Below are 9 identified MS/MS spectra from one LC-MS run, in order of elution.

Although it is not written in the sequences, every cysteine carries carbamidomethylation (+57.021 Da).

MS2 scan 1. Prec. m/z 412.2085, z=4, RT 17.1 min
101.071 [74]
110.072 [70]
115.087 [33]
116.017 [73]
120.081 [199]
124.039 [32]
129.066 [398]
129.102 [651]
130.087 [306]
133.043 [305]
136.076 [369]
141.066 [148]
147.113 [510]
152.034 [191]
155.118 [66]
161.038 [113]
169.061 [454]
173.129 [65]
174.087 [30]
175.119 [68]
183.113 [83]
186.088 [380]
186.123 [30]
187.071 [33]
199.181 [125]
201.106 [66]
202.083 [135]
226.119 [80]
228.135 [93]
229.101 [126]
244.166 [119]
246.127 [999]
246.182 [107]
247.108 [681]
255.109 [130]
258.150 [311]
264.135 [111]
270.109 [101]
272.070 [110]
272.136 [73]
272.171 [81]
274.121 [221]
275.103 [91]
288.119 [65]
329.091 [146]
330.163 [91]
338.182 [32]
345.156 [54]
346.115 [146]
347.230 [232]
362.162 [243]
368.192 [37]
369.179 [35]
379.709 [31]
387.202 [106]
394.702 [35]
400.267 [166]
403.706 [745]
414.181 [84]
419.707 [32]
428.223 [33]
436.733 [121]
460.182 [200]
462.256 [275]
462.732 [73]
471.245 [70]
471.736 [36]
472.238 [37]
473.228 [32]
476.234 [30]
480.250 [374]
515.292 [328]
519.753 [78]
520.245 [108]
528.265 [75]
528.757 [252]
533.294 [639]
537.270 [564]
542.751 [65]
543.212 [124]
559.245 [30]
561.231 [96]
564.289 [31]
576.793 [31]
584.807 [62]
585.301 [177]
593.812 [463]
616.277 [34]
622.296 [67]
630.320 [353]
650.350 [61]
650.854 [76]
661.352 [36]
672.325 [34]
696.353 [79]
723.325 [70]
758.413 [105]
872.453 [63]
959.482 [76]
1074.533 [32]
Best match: GQCIINSNKDDRPK as its M+1 isotope
Confidence: highly likely, 90%
Monoisotopic mass: 1643.8050 Da
Neutral mass: 1644.805 Da (M+1 peak)
Labelled peaks: 101.07 (imm. Q), 129.10 (y1-H2O), 130.09 (y1-NH3), 133.04 (imm. C(cam)), 147.11 (y1), 169.06 (b2-NH3), 186.09 (b2), 244.17 (y2), 258.15 (y4^2), 329.09 (b3-NH3), 346.12 (b3), 379.71 (y6^2), 400.27 (y3), 428.22 (y7-NH3^2), 436.73 (y7^2), 471.25 (y8-H2O^2), 471.74 (y8-NH3^2), 472.24 (y8-NH3^2 M+1), 480.25 (y8^2), 515.29 (y4), 528.27 (y9-H2O^2), 528.76 (y9-NH3^2), 537.27 (y9^2), 584.81 (y10-H2O^2), 585.30 (y10-NH3^2), 593.81 (y10^2), 630.32 (y5), 650.35 (y11^2), 650.85 (y11^2 M+1), 758.41 (y6), 872.45 (y7), 959.48 (y8)

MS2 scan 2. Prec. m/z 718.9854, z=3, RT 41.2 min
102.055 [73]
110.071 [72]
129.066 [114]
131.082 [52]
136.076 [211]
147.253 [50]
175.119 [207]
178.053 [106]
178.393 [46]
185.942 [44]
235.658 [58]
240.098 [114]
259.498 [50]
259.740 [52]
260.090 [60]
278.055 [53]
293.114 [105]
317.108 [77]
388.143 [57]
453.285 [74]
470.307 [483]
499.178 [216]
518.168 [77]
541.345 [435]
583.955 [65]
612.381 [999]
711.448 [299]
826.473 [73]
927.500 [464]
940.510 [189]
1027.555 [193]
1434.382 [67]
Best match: EQSGDYECSASNDVAAPVVR as its M+1 isotope
Confidence: highly likely, 90%
Monoisotopic mass: 2152.9331 Da
Neutral mass: 2153.934 Da (M+1 peak)
Labelled peaks: 102.06 (a1), 136.08 (imm. Y), 175.12 (y1), 235.66 (y4^2), 240.10 (b2-H2O), 293.11 (int. YE), 317.11 (int. SND), 388.14 (int. QSGD), 453.29 (y4-NH3), 470.31 (y4), 499.18 (b5-H2O), 541.35 (y5), 612.38 (y6), 711.45 (y7), 826.47 (y8), 940.51 (y9), 1027.56 (y10)

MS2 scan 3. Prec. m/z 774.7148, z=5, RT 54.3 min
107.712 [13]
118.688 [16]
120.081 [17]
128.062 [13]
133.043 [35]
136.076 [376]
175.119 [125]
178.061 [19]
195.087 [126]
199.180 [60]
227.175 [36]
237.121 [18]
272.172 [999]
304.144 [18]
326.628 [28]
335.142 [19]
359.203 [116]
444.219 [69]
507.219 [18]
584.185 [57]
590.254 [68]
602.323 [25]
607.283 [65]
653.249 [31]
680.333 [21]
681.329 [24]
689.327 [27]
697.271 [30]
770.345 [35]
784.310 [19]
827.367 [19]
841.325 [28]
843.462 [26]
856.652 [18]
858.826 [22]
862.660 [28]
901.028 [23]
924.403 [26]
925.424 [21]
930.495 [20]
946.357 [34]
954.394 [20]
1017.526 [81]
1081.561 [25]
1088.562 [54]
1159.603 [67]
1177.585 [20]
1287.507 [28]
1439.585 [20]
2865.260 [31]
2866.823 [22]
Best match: GHCDNLSGLCFCQDHTEGAHCQLCSPGYYGDPR as its M+1 isotope
Confidence: highly likely, 90%
Monoisotopic mass: 3867.5341 Da
Neutral mass: 3868.538 Da (M+1 peak)
Labelled peaks: 120.08 (imm. F), 133.04 (imm. C(cam)), 136.08 (imm. Y), 175.12 (y1), 178.06 (b3^2), 195.09 (b2), 272.17 (y2), 304.14 (y5^2), 444.22 (y4), 584.19 (b5), 590.25 (y5-NH3), 607.28 (y5), 697.27 (b6), 770.35 (y6), 784.31 (b7), 827.37 (y7), 841.33 (b8)

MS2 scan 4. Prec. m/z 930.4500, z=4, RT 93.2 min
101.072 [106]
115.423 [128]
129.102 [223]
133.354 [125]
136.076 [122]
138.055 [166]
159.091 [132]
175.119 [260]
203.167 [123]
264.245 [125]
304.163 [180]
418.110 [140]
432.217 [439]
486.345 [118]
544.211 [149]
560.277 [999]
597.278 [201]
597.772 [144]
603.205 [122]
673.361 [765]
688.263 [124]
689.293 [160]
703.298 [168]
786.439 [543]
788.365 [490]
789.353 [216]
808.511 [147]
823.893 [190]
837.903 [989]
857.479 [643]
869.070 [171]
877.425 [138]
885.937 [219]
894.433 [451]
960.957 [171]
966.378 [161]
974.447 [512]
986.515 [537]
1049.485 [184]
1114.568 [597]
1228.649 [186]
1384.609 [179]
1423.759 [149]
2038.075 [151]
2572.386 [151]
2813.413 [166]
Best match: KAPDAGGCLHADPDLGVLCPTGCQLQEALLQQER as its M+1 isotope
Confidence: highly likely, 90%
Monoisotopic mass: 3716.7709 Da
Neutral mass: 3717.771 Da (M+1 peak)
Labelled peaks: 101.07 (imm. Q), 175.12 (y1), 304.16 (y2), 432.22 (y3), 560.28 (y4), 597.28 (b12^2), 673.36 (y5), 703.30 (b14^2), 786.44 (y6), 788.37 (b16^2), 837.90 (b17^2), 857.48 (y7), 877.43 (y15-NH3^2), 885.94 (y15^2), 894.43 (b18^2), 974.45 (b19^2), 986.52 (y8), 1114.57 (y9)

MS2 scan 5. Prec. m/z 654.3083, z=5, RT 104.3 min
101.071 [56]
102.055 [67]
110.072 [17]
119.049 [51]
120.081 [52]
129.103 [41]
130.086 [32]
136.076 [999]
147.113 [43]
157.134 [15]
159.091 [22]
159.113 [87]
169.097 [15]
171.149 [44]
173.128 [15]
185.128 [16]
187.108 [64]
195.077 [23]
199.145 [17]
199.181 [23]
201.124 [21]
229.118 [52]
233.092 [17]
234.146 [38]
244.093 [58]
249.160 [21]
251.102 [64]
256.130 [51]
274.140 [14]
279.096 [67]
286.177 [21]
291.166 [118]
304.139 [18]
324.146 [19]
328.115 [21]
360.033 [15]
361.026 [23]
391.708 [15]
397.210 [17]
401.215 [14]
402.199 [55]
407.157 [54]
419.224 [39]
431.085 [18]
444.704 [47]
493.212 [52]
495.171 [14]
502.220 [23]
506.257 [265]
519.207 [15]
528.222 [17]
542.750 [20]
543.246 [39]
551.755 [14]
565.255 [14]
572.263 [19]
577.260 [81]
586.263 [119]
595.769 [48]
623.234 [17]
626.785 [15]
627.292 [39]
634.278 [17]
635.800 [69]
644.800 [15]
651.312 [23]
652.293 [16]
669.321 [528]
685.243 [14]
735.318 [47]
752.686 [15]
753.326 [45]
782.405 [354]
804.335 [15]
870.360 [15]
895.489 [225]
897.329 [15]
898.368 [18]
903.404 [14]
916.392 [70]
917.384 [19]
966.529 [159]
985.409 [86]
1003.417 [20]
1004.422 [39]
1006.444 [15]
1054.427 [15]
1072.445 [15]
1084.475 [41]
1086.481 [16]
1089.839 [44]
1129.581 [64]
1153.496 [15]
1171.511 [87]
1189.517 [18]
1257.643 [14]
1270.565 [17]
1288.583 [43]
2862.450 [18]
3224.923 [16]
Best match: SPHWGSTYSVSVVETDYDQYALLYSQGSK
Confidence: almost certain, 99%
Monoisotopic mass: 3266.5044 Da
Neutral mass: 3266.505 Da
Labelled peaks: 101.07 (imm. Q), 102.06 (imm. E), 110.07 (imm. H), 129.10 (y1-H2O), 130.09 (y1-NH3), 136.08 (imm. Y), 147.11 (y1), 157.13 (int. AL-CO), 159.09 (imm. W), 159.11 (int. SV-CO), 169.10 (int. SV-H2O), 171.15 (int. VV-CO), 185.13 (int. AL), 187.11 (int. SV), 199.15 (int. VV), 201.12 (int. VE-CO), 229.12 (int. VE), 233.09 (int. YS-H2O), 234.15 (y2), 244.09 (int. DQ), 251.10 (int. YS), 274.14 (y3-NH3), 279.10 (int. DY), 286.18 (int. VSV), 291.17 (y3), 304.14 (b3-H2O), 324.15 (int. HW), 391.71 (y7^2), 401.22 (y4-H2O), 402.20 (y4-NH3), 407.16 (int. YDQ), 419.22 (y4), 493.21 (b9-H2O^2), 495.17 (int. TDYD), 502.22 (b9^2), 506.26 (y5), 542.75 (b10-H2O^2), 551.76 (b10^2), 565.26 (b5), 586.26 (b11-H2O^2), 634.28 (b6-H2O), 635.80 (b12-H2O^2), 644.80 (b12^2), 651.31 (y6-H2O), 652.29 (b6), 669.32 (y6), 735.32 (b7-H2O), 753.33 (b7), 782.41 (y7), 895.49 (y8), 898.37 (b8-H2O), 916.39 (b8), 966.53 (y9), 985.41 (b9-H2O), 1003.42 (b9), 1084.48 (b10-H2O), 1089.84 (p^3), 1129.58 (y10), 1171.51 (b11-H2O), 1189.52 (b11), 1257.64 (y11), 1270.57 (b12-H2O), 1288.58 (b12)

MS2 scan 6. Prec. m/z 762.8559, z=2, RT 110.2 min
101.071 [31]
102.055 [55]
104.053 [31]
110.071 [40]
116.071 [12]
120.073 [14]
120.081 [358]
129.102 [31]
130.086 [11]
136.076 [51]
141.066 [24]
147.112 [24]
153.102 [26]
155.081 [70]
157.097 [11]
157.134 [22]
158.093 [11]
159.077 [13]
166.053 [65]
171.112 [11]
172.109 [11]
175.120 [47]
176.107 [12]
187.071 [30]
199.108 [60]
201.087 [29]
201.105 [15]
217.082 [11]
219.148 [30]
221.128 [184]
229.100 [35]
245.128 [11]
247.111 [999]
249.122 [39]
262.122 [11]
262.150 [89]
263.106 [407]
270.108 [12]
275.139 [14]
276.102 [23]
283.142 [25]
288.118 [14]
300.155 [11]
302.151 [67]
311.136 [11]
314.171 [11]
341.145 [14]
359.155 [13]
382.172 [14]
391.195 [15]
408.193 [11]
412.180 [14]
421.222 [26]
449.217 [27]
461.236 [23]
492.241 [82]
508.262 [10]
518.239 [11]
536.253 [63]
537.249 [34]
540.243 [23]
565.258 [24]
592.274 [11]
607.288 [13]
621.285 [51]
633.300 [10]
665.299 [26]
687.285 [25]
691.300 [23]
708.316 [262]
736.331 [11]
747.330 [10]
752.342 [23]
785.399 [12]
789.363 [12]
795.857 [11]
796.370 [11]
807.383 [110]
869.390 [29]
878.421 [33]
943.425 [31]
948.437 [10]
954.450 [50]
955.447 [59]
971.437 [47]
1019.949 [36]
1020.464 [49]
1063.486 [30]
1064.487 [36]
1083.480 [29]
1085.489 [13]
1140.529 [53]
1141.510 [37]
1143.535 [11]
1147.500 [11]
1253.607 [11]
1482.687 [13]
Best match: (carb)-PMLGEFVSETESR
Confidence: almost certain, 99%
Monoisotopic mass: 1523.6926 Da
Neutral mass: 1523.697 Da
Labelled peaks: 102.06 (imm. E), 104.05 (imm. M), 120.08 (imm. F), 141.07 (b1), 158.09 (y1-NH3), 175.12 (y1), 245.13 (y2-NH3), 262.15 (y2), 300.16 (int. LGE), 302.15 (int. MLG), 391.20 (y3), 492.24 (y4), 621.29 (y5), 691.30 (y6-NH3), 708.32 (y6), 789.36 (y7-H2O), 807.38 (y7), 954.45 (y8), 955.45 (y8 M+1), 1083.48 (y9), 1140.53 (y10), 1253.61 (y11)

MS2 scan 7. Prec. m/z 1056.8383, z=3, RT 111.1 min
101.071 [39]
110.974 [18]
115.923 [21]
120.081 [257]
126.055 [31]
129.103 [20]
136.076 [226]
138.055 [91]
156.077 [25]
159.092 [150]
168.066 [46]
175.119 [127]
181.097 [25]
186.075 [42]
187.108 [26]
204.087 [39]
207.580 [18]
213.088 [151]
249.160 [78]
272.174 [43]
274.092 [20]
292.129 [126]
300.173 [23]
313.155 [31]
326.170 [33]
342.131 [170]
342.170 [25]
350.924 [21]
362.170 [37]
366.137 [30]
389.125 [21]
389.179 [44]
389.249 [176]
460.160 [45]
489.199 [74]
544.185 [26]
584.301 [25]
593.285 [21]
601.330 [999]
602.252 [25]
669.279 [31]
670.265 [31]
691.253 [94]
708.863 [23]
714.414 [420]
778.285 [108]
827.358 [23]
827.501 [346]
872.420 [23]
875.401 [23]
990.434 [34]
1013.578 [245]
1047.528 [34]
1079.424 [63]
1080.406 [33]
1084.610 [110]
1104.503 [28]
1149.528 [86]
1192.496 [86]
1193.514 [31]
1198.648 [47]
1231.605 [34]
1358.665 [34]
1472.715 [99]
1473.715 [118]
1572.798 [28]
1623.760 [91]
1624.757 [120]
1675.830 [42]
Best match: SDPDEFSSDVLLYQVNCNAWLLPDLTR as its M+1 isotope
Confidence: highly likely, 85%
Alternatives: another sequence or form [less likely, 15%]
Monoisotopic mass: 3166.4917 Da
Neutral mass: 3167.493 Da (M+1 peak)
Labelled peaks: 101.07 (imm. Q), 120.08 (imm. F), 136.08 (imm. Y), 159.09 (imm. W), 175.12 (y1), 213.09 (int. DP), 292.13 (int. YQ), 326.17 (int. LPD), 342.13 (int. PDE), 389.13 (int. NCN), 389.25 (y3), 460.16 (int. NCNA), 489.20 (int. PDEF), 544.19 (b5), 584.30 (y5-NH3), 601.33 (y5), 691.25 (b6), 714.41 (y6), 778.29 (b7), 827.50 (y7), 1013.58 (y8), 1079.42 (b10), 1084.61 (y9), 1192.50 (b11), 1198.65 (y10), 1358.67 (y11), 1472.72 (y12), 1473.72 (y12 M+1)

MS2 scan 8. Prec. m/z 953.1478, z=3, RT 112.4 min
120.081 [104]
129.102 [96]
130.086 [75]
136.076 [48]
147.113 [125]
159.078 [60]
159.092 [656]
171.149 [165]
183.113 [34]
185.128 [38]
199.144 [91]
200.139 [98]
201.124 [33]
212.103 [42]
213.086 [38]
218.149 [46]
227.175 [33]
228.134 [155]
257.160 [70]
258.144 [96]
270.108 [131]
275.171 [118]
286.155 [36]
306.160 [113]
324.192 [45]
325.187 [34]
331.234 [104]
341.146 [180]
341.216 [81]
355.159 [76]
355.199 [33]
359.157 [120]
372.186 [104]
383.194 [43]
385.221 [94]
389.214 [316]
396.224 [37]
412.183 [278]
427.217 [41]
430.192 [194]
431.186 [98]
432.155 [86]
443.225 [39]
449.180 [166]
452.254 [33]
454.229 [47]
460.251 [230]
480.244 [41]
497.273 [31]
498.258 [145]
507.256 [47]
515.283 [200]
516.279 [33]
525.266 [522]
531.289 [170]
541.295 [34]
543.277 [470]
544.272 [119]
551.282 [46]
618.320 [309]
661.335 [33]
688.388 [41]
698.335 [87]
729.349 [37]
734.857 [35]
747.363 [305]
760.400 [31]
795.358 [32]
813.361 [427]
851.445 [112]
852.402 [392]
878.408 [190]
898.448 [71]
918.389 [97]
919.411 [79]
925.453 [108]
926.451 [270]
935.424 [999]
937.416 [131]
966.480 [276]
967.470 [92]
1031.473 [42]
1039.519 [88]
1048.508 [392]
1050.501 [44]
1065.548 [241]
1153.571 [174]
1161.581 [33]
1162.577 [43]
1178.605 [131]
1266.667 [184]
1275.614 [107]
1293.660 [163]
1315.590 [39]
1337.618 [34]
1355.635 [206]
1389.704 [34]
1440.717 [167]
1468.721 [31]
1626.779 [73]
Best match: AGTEALPDGLSVEDILNLLGMESAANQK as its M+1 isotope
Confidence: highly likely, 90%
Monoisotopic mass: 2855.4223 Da
Neutral mass: 2856.422 Da (M+1 peak)
Labelled peaks: 129.10 (y1-H2O), 130.09 (y1-NH3), 147.11 (y1), 159.08 (int. GT), 183.11 (int. LS-H2O), 185.13 (int. AL), 200.14 (int. LN-CO), 201.12 (int. LS), 212.10 (b3-H2O), 213.09 (int. PD), 227.18 (int. IL), 228.13 (int. LN), 257.16 (y2-H2O), 258.14 (y2-NH3), 270.11 (int. PDG), 275.17 (y2), 341.15 (b4-H2O), 341.22 (int. ILN), 359.16 (b4), 372.19 (y3-NH3), 383.19 (int. LPDG), 389.21 (y3), 412.18 (b5-H2O), 430.19 (b5), 431.19 (y8-NH3^2), 443.23 (y4-NH3), 460.25 (y4), 515.28 (a6), 525.27 (b6-H2O), 531.29 (y5), 543.28 (b6), 618.32 (y6), 729.35 (y7-H2O), 747.36 (y7), 878.41 (y8), 918.39 (y9-NH3), 925.45 (b10), 926.45 (b10 M+1), 935.42 (y9), 966.48 (y18^2), 1031.47 (y10-NH3), 1048.51 (y10), 1161.58 (y11), 1162.58 (y11 M+1), 1337.62 (b14-H2O), 1355.64 (b14), 1440.72 (a15), 1468.72 (b15)

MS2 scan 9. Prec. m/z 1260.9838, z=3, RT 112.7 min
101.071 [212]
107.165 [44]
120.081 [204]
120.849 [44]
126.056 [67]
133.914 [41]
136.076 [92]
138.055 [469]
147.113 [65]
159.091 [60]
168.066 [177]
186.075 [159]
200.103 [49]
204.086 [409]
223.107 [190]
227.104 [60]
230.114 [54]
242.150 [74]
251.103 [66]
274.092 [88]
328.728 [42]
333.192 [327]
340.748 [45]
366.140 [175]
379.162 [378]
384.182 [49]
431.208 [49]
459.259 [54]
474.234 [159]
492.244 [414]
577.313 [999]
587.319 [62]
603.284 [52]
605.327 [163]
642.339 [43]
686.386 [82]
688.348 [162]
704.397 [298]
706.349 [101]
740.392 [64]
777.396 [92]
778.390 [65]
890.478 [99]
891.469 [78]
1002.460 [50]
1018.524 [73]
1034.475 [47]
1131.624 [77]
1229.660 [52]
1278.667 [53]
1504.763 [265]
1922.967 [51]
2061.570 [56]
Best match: SYQLLVVENTVEVAQFINNNPEFLQLAEPFWK as its M+1 isotope
Confidence: highly likely, 85%
Alternatives: another sequence or form [less likely, 15%]
Monoisotopic mass: 3778.9247 Da
Neutral mass: 3779.930 Da (M+1 peak)
Labelled peaks: 101.07 (imm. Q), 120.08 (imm. F), 136.08 (imm. Y), 147.11 (y1), 159.09 (imm. W), 200.10 (int. AQ), 223.11 (a2), 227.10 (int. PE), 242.15 (int. QL), 251.10 (b2), 333.19 (y2), 379.16 (b3), 431.21 (int. PFW), 474.23 (b4-H2O), 492.24 (b4), 577.31 (y4), 587.32 (b5-H2O), 605.33 (b5), 686.39 (b6-H2O), 688.35 (y5-H2O), 704.40 (b6), 706.35 (y5), 777.40 (y6), 890.48 (y7), 1018.52 (y8), 1131.62 (y9), 1229.66 (b11-NH3), 1278.67 (y10), 1504.76 (y12)

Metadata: The sample material stems from Homo sapiens. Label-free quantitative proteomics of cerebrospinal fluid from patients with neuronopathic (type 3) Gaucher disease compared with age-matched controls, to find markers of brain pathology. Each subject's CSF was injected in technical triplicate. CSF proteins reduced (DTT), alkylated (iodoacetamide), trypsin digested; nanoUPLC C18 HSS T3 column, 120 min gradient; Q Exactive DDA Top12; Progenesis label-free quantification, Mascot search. Experimental condition: material: cerebrospinal fluid; method: label-free nanoLC-MS/MS, Q Exactive DDA Top12. MS/MS fragmentation: HCD.